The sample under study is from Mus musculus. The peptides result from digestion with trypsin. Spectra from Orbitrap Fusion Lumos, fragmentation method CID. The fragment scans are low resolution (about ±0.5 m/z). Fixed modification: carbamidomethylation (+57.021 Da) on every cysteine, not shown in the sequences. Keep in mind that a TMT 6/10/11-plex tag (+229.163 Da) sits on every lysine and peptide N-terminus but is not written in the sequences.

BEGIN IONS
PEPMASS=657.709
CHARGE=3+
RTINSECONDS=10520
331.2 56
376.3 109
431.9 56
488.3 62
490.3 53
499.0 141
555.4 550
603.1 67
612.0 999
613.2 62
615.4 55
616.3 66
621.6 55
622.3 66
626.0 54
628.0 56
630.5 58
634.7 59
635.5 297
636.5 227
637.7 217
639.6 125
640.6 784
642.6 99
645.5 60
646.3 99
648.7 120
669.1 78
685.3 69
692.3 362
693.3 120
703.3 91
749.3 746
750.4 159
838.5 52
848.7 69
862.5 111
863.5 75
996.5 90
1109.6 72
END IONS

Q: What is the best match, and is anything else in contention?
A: TIGDSPPVLLGGPVYTR, probability 99%

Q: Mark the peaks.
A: 331.2 is b1 | 431.9 is y8++ | 488.3 is y9++ | 499.0 is b8++ | 555.4 is b9++ | 612.0 is b10++ | 616.3 is b4 | 626.0 is y12-H2O++ | 640.6 is b11++ | 685.3 is b5-H2O | 692.3 is y6 | 693.3 is y6 isotope | 703.3 is b5 | 749.3 is y7 | 750.4 is y7 isotope | 862.5 is y8 | 863.5 is y8 isotope | 996.5 is b8 | 1109.6 is b9

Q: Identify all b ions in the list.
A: b1, b4, b5, b8, b9, b10 and b11.